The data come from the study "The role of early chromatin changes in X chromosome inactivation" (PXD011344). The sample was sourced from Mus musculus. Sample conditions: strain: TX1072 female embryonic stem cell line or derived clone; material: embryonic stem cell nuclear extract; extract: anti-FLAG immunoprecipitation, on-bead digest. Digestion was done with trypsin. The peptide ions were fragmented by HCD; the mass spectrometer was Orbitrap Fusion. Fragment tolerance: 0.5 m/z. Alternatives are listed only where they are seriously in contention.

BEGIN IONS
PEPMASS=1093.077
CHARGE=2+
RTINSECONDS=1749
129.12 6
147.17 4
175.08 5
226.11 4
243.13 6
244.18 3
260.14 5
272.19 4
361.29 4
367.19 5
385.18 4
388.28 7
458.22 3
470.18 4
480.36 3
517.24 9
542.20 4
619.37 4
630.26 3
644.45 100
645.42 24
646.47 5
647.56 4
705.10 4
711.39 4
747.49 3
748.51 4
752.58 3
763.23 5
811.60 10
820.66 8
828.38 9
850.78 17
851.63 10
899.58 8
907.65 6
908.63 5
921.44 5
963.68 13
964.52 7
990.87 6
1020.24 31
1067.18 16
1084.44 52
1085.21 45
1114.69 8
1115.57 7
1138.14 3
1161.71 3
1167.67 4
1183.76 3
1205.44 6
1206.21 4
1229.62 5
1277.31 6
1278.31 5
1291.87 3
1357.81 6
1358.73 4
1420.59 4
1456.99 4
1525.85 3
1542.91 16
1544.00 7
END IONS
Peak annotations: y1 147.17 | y2 260.14 | y3 388.28 | y4 517.24 | y9 1114.69 | y10 1229.62 | y11 1357.81 | y15^2 907.65 | b7 828.38 | b17^2 1020.24 | y1-18 129.12 | b2-17 226.11 | b4-17 470.18 | b6-18 711.39 | b10-17 1167.67 | b16^2 or y16-17^2 963.68 | precursor-18^2 1084.44 | y9 iso1 1115.57 | y11 iso1 1358.73
Top candidate: NQEDNKVKDLNQEIEKLK
Est. probability: 99%
Modified residues: none; Elemental formula: C92H157N27O34; Calculated mass: 2184.1386 Da; Matched intensity: 32%; Protein match: Leucine zipper protein 1 (Luzp1, Q8R4U7); Protein positions: 283-300; Neutral mass: 2184.139 Da; Stretches of unproven order: N1-E3, D4-V7, L10-I14